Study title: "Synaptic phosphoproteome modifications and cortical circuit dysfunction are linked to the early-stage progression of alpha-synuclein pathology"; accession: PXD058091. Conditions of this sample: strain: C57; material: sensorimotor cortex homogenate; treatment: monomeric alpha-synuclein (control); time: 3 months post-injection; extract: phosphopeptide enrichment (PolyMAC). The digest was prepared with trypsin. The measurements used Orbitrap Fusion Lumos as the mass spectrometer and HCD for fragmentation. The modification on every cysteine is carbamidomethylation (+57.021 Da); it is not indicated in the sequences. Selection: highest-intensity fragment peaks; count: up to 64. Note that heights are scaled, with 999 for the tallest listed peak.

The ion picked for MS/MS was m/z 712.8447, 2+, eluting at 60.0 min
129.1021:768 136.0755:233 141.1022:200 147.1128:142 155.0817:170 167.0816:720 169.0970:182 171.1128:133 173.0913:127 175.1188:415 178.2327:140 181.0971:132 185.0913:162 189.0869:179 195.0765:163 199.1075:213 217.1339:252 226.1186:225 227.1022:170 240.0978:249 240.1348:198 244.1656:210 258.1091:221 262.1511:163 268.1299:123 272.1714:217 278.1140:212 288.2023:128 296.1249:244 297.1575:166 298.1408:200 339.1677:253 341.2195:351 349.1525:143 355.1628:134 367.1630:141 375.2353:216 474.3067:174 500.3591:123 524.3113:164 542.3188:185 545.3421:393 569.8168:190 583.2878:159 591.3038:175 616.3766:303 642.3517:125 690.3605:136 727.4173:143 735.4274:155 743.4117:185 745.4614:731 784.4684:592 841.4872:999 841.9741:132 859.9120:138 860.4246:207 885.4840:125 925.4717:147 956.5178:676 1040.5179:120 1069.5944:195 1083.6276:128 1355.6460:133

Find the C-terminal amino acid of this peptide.
Arginine (R).

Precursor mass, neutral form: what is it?
That works out to 1423.675 Da: (m/z − 1.00728) × 2.

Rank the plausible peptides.
TSS(+79.97)LDGPAAAVLSR [probable]

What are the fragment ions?
- 175.1188: y1
- 262.1511: y2
- 375.2353: y3
- 474.3067: y4
- 545.3421: y5
- 616.3766: y6
- 784.4684: y8
- 841.4872: y9
- 956.5178: y10
- 1069.5944: y11
- 189.0869: b2
- 569.8168: y12-H3PO4²⁺
- 258.1091: b3-H3PO4
- 226.1186: internal GPA
- 240.1348: internal PAA
- 297.1575: internal GPAA

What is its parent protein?
Rho GTPase-activating protein 22 (Arhgap22, Q8BL80), residues 395 to 408.